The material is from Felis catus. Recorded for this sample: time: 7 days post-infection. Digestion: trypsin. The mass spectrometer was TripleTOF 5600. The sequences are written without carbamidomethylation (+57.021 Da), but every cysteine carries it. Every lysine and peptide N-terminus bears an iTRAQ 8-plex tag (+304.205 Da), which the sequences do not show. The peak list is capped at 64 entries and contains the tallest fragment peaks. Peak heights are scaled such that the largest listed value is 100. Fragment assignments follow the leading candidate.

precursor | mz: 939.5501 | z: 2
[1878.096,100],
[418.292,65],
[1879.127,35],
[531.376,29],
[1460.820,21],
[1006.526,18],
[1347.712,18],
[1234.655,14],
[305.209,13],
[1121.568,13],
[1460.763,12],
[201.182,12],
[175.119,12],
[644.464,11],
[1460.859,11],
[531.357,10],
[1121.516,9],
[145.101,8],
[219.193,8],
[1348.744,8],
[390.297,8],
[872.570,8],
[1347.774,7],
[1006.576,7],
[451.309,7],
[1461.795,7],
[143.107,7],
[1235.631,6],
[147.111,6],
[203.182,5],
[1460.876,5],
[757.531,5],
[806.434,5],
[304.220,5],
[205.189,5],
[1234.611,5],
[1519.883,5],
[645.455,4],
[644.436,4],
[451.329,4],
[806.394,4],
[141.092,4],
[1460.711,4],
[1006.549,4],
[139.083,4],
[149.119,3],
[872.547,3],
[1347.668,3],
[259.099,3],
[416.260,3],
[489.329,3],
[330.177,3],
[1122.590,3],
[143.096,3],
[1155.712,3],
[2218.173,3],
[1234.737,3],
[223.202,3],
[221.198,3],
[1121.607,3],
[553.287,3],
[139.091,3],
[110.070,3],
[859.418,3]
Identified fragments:
175.119,y1
806.434,y7
1006.526,y9
1121.568,y10
1234.655,y11
1347.712,y12
1460.820,y13
418.292,b1
531.376,b2
644.464,b3
872.570,b5
330.177,y3-NH3
1155.712,b8-H2O
390.297,a1
1878.096,precursor
Best candidate: LLLLDTVTMQVTAR (almost certain)
Modifications: only the fixed ones
Elemental formula: C76[13C]7H148N21[15N]O24S
Theoretical neutral mass: 1877.0963 Da
Share of listed intensity explained: 53%
Cleavages seen: 7 of 13
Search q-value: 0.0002
Residues the ladder does not order: T6-V7, T8-A13